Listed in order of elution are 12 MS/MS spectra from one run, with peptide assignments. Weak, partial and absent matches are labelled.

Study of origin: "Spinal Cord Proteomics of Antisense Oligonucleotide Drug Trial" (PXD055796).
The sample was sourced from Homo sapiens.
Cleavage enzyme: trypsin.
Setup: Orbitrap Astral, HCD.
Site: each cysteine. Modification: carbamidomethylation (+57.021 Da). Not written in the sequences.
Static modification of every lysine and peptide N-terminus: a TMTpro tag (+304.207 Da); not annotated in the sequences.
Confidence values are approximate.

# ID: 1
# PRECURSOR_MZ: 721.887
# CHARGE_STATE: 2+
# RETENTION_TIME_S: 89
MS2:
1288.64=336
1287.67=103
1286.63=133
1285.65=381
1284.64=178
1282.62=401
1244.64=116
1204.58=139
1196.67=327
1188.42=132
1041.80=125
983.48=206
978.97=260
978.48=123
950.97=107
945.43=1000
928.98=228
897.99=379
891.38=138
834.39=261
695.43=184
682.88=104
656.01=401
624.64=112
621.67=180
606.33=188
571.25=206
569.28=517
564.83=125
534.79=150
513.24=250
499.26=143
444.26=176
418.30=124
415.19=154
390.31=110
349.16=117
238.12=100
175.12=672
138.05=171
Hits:
1) LQAQEHGAER - probable
PTMs: only the fixed ones | Molecular formula: C54[13C]7H100N18[15N]2O20 | Protein: Rab GTPase-binding effector protein 2 (RABEP2, Q9H5N1) | Residues: 432-441
Annotation: 175.12: y1, 415.19: y4-NH3, 418.30: b1, 513.24: y9²⁺, 534.79: b7²⁺, 569.28: y5

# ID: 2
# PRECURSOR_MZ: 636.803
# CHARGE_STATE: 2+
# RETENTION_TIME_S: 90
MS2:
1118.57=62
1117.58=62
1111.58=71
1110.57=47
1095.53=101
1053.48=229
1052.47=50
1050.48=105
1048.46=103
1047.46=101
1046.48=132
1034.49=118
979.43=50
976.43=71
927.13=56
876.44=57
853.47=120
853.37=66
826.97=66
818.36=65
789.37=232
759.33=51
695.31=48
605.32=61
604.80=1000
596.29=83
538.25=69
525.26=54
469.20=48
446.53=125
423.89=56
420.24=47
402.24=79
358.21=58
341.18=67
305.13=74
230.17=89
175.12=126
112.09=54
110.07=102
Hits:
1) DANCSVM(ox)R - probable
PTMs: oxidation on M7 | Molecular formula: C43[13C]7H86N14[15N]2O18S2 | Protein: Transportin-3 (TNPO3, Q9Y5L0) | Residues: 790-797
Annotation: 112.09: imm R-NH3, 175.12: y1, 305.13: y2-NH3, 420.24: b1, 604.80: prec-CH4SO²⁺, 605.32: b3, 789.37: y7-CH4SO, 853.37: y7, 1034.49: b7-CH4SO

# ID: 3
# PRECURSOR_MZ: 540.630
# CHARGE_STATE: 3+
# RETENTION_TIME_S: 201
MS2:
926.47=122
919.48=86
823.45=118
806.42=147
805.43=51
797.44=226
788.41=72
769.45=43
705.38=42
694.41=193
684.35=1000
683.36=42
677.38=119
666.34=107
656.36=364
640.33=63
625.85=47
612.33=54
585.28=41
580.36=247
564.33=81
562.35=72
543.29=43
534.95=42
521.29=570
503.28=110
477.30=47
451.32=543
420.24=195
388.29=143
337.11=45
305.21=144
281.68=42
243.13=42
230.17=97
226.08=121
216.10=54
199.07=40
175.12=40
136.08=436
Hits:
1) DTYIENEK - confident
PTMs: only the fixed ones | Molecular formula: C59[13C]14H116N12[15N]4O24 | Protein: Dolichyl-diphosphooligosaccharide--protein glycosyltransferase subunit 1 (RPN1, P04843) | Residues: 580-587
Annotation: 136.08: imm Y, 243.13: int. IE, 281.68: y2-H2O²⁺, 305.21: whole tag, 420.24: b1, 451.32: y1, 503.28: b2-H2O, 521.29: b2, 534.95: prec-NH3³⁺, 562.35: y2-H2O, 580.36: y2, 656.36: a3, 666.34: b3-H2O, 677.38: y3-NH3, 684.35: b3, 694.41: y3, 769.45: a4, 797.44: b4, 805.43: y4-H2O, 806.42: y4-NH3, 823.45: y4, 926.47: b5

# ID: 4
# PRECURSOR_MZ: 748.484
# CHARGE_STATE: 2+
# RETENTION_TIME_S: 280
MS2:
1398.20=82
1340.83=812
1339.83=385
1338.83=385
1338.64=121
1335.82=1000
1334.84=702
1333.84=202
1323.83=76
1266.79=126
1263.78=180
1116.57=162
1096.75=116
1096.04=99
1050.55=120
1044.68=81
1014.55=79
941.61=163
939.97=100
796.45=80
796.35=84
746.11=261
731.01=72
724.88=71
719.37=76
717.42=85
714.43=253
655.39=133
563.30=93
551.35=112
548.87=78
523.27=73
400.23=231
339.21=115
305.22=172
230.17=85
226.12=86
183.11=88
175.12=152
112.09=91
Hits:
1) FVLKPQR - probable
PTMs: only the fixed ones | Molecular formula: C58[13C]14H120N14[15N]4O15 | Protein: Glutathione synthetase (GSS, P48637) | Residues: 361-367
Annotation: 112.09: imm R-NH3, 175.12: y1, 305.22: whole tag, 400.23: y3, 548.87: b4²⁺, 551.35: b2, 1044.68: y6

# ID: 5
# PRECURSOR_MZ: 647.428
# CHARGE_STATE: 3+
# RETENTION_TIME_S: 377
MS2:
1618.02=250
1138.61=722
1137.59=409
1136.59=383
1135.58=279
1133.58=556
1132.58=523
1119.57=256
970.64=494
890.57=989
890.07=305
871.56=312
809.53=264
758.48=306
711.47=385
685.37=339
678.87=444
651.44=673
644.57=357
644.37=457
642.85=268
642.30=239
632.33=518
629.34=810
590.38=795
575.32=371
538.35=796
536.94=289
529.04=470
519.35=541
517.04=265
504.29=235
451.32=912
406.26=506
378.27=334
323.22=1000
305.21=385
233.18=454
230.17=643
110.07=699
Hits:
1) TIAPALVSKK - confident
PTMs: only the fixed ones | Molecular formula: C71[13C]21H161N15[15N]6O22 | Protein: Alpha-enolase (ENO1, P06733) | Residues: 72-81
Annotation: 305.21: whole tag, 378.27: a1, 406.26: b1, 451.32: y1, 519.35: b2, 590.38: b3, 711.47: y8²⁺, 758.48: b5, 871.56: b6, 970.64: b7

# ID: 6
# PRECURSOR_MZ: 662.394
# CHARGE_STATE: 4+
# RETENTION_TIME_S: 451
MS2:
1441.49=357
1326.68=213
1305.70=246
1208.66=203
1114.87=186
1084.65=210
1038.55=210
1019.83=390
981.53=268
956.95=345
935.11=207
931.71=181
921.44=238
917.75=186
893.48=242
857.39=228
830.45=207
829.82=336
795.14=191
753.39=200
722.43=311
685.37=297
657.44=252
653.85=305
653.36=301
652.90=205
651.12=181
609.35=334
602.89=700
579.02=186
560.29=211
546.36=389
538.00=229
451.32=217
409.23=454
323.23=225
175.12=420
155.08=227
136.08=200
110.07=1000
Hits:
1) KPIGSLHPGLGCVLSLPHR - confident
PTMs: only the fixed ones | Molecular formula: C107[13C]14H202N30[15N]4O29S | Protein: IQ motif and SEC7 domain-containing protein 1 (IQSEC1, Q6DN90) | Residues: 733-751
Annotation: 110.07: imm H, 155.08: int. PG, 175.12: y1, 409.23: y3, 546.36: b5²⁺, 602.89: b6²⁺, 609.35: y5, 653.36: y12²⁺, 653.85: y12²⁺ iso1, 722.43: y6, 981.53: y8, 1038.55: y9, 1208.66: y11, 1305.70: y12

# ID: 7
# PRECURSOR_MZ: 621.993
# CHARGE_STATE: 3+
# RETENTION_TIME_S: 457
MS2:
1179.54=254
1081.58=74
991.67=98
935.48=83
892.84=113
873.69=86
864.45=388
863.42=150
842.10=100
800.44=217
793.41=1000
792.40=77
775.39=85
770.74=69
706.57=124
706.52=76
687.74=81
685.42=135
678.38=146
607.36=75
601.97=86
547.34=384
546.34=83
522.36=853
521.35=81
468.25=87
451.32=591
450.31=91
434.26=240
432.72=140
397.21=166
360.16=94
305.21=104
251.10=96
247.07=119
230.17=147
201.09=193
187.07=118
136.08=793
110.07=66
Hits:
1) EIMDAAEDYAK - confident
PTMs: only the fixed ones | Molecular formula: C69[13C]14H132N14[15N]4O27S | Protein: Aspartate--tRNA ligase, cytoplasmic (DARS1, P14868) | Residues: 16-26
Annotation: 136.08: imm Y, 187.07: int. DA, 201.09: int. AE, 247.07: int. MD, 305.21: whole tag, 360.16: int. IMD, 434.26: b1, 451.32: y1, 522.36: y2, 547.34: b2, 678.38: b3, 685.42: y3, 775.39: b4-H2O, 793.41: b4, 800.44: y4, 864.45: b5, 935.48: b6, 1179.54: b8

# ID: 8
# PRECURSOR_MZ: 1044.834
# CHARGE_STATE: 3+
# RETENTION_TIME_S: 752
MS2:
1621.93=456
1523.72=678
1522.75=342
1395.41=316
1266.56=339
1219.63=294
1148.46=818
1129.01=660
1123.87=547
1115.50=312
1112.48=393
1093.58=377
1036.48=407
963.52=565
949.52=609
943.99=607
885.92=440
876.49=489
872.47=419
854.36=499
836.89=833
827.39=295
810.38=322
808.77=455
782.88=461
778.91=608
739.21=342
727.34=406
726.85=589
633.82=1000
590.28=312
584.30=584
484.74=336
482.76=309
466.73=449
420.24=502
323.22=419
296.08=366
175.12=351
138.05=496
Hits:
1) REDFDVEAADSAGNCLDSLVFVAGDR - possible
Annotation: 175.12: y1, 633.82: b8²⁺, 726.85: b10²⁺, 876.49: y8, 963.52: y9, 1129.01: b18²⁺, 1522.75: y14

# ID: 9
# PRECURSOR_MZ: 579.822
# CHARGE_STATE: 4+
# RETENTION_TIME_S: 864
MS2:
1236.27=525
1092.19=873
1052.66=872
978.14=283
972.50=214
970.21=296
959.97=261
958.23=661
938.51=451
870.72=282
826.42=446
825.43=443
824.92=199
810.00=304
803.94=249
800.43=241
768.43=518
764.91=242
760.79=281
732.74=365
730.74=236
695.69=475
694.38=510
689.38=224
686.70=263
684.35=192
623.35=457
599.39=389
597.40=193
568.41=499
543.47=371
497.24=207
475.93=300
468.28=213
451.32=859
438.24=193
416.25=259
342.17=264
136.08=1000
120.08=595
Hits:
1) FGNAMLYGYQVGLFK - probable
PTMs: only the fixed ones | Molecular formula: C98[13C]14H168N20[15N]4O26S | Protein: Serine beta-lactamase-like protein LACTB, mitochondrial (LACTB, P83111) | Residues: 410-424
Annotation: 120.08: imm F, 136.08: imm Y, 451.32: y1, 497.24: int. LYGY, 623.35: b3, 694.38: b4, 825.43: b5, 938.51: b6

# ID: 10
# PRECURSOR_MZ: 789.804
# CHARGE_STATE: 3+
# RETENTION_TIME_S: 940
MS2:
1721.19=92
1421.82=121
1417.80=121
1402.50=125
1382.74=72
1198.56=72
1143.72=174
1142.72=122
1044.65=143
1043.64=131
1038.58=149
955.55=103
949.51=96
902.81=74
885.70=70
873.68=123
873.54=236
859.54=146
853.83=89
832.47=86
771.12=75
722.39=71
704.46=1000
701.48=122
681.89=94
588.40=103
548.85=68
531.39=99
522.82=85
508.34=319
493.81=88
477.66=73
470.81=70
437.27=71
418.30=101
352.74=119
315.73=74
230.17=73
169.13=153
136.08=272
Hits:
1) ILGLGDLGVYGMGIPVGK - confident
PTMs: only the fixed ones | Molecular formula: C97[13C]14H185N21[15N]4O28S | Protein: NAD-dependent malic enzyme, mitochondrial (ME2, P23368) | Residues: 166-183
Annotation: 136.08: imm Y, 352.74: y4²⁺, 418.30: b1, 508.34: y2, 531.39: b2, 588.40: b3, 701.48: b4, 704.46: y4, 873.54: b6, 1043.64: b8, 1044.65: b8 iso1, 1142.72: b9

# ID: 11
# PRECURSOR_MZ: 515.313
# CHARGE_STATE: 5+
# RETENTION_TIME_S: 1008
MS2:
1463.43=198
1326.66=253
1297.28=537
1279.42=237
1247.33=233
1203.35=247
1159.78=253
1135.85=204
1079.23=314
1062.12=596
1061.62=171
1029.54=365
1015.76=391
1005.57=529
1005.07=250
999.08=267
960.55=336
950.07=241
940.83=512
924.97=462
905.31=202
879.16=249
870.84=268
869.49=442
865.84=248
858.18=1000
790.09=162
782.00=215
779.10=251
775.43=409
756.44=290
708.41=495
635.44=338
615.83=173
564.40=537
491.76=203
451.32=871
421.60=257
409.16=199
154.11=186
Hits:
1) INQDPQVMLAPLISIALK - possible
Annotation: 451.32: y1, 564.40: y2, 635.44: y3, 775.43: b4, 858.18: prec³⁺

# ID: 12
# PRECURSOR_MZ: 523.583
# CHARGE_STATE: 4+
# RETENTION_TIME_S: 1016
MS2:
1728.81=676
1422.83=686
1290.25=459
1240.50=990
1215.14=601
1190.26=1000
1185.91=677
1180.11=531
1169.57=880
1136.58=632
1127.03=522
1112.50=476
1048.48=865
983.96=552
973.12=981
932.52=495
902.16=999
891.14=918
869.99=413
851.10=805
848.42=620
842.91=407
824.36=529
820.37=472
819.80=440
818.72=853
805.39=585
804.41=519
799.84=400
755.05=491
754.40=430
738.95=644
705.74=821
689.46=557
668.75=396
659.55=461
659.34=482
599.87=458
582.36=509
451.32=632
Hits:
1) ILASPVELALVVMK - possible
Annotation: 451.32: y1, 582.36: y2, 689.46: b4